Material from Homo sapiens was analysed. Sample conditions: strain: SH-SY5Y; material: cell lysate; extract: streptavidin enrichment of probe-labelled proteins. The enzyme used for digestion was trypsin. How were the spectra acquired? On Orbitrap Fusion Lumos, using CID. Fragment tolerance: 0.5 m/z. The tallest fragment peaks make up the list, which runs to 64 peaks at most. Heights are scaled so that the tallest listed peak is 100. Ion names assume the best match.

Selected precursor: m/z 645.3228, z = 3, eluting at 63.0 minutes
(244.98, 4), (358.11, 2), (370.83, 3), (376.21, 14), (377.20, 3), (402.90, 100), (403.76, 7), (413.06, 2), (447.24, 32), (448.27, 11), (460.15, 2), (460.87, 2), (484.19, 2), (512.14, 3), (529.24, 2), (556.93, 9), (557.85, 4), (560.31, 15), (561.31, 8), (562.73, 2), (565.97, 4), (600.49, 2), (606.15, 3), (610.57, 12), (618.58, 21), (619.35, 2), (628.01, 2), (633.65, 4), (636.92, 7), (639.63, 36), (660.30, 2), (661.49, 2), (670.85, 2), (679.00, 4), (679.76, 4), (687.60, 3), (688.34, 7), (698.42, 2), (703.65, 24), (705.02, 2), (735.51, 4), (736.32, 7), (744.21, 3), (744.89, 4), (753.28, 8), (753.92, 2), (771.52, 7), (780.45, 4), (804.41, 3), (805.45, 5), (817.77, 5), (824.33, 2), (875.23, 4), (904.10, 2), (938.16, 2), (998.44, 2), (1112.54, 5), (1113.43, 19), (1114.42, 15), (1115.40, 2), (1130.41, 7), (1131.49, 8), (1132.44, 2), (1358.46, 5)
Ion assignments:
376.21,y1
447.24,y2
560.31,y3
804.41,y5
402.90,y5 2+
610.57,y8 2+
703.65,y10 2+
875.23,y13 2+
1130.41,b10
565.97,b10 2+
413.06,b4-NH3
512.14,b5-NH3
1113.43,b10-NH3
556.93,b10-H2O 2+
639.63,prec-H2O 3+
377.20,y1 isotope
448.27,y2 isotope
1114.42,b10-NH3 isotope
Best candidate: QGDEVSVHYDPM[Oxidation]IAK[TMT6plex]
Certainty: near certain
Mods: oxidation on M12 and a TMT 6/10/11-plex tag on K15; Molecular formula: C81[13C]4H133N20[15N]O28S; Calculated monoisotopic mass: 1932.9454 Da; Precursor mass error: +0.6 ppm; Cleavages seen: 7 of 14; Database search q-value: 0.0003